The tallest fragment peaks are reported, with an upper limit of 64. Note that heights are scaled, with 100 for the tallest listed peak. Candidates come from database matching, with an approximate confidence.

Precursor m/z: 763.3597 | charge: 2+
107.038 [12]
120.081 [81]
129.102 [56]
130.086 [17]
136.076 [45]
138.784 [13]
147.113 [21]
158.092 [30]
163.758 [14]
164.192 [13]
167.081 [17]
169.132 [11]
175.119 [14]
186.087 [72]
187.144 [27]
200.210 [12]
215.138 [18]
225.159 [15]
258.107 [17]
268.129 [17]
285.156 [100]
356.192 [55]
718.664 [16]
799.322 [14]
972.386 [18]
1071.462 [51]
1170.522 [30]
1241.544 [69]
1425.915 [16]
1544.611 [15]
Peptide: NAVAVVDAFDFDDK, probability 90%
Molecular formula: C68H100N16O24 | Theoretical neutral mass: 1524.7096 Da | Precursor error: -3.1 ppm | Bond coverage: 6 of 13 | Source protein: Acyl-coenzyme A oxidase (TRIADDRAFT_64114, B3S2B5) | Location: 543-556
Fragment ions: {"immonium F": 120.081, "y1-H2O": 129.102, "y1-NH3": 130.086, "y1": 147.113, "a2": 158.092, "b2": 186.087, "b3-NH3": 268.129, "b3": 285.156, "b4": 356.192, "y8": 972.386, "y9": 1071.462, "y10": 1170.522}

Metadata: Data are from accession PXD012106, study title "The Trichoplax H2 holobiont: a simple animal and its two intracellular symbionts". Biological source: Trichoplax sp. H2. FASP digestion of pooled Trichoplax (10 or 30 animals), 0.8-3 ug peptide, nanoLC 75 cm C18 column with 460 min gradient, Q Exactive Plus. Recorded for this sample: material: whole animals. Protease: trypsin. MS/MS fragmentation: HCD.